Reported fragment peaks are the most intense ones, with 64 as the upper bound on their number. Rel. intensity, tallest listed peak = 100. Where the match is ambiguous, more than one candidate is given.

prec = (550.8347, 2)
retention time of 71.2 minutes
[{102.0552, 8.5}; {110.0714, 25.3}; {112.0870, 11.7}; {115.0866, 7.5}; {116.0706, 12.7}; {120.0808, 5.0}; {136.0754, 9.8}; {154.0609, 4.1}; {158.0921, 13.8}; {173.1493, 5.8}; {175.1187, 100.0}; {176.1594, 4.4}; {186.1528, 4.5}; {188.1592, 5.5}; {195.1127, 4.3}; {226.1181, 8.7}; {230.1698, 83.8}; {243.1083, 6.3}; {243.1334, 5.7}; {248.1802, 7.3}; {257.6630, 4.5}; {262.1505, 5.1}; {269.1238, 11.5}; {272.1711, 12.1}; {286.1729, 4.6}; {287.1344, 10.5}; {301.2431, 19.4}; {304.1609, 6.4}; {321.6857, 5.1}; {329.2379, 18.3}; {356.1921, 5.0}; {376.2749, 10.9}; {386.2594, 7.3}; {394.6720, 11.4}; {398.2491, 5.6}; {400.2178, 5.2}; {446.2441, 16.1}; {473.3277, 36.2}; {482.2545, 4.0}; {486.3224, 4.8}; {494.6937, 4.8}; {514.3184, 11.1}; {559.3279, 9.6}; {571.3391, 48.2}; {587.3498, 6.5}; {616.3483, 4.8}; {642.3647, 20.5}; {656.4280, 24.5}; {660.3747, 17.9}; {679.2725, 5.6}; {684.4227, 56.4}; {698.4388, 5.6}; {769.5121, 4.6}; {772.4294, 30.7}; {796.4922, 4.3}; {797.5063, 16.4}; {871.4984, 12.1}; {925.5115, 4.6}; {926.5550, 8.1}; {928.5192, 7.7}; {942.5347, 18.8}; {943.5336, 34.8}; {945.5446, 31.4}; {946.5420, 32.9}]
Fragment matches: 175.1187 y_1 +R | 304.1609 y_2 +E | 587.3498 y_5 +GLI | 772.4294 y_7 +GQ | 329.2379 b_1 +[TMT6plex]-V | 386.2594 b_2 +G | 514.3184 b_3 +Q | 571.3391 b_4 +G | 684.4227 b_5 +L | 797.5063 b_6 +I | 926.5550 b_7 +E | 158.0921 y_1-NH3 | 287.1344 y_2-NH3 | 400.2178 y_3-NH3 | 301.2431 a_1 | 486.3224 a_3 | 656.4280 a_5 | 769.5121 a_6 | 243.1083 internal GQG | 356.1921 internal GQGL | 102.0552 imm E | 112.0870 imm R-NH3 | 230.1698 intact tag
Sequences that fit: {"[TMT6plex]-VGQGLIER": "99%"}
PTMs: a TMT 6/10/11-plex tag on the N-terminus | Chemical formula: C45[13C]4H86N13[15N]O14 | Calculated mass: 1099.6552 Da | Precursor error: -0.4 ppm | Share of listed intensity explained: 53% | Bonds covered: 7 of 7 | Source protein: Trafficking protein particle complex subunit 6B (Trappc6b, Q9D289) | Residues: 43-50 | Precursor neutral mass: 1099.655 Da | Residues the ladder does not order: none

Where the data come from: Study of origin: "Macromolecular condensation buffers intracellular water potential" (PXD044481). The biological material was derived from Mus musculus. Sample details: material: primary lung fibroblasts; tmt channels: control, hypoosmotic, hyperosmotic, low temperature, high temperature (duplicates) mixed in one run. Enzymatic digestion was performed using trypsin. Acquired on Q Exactive with HCD.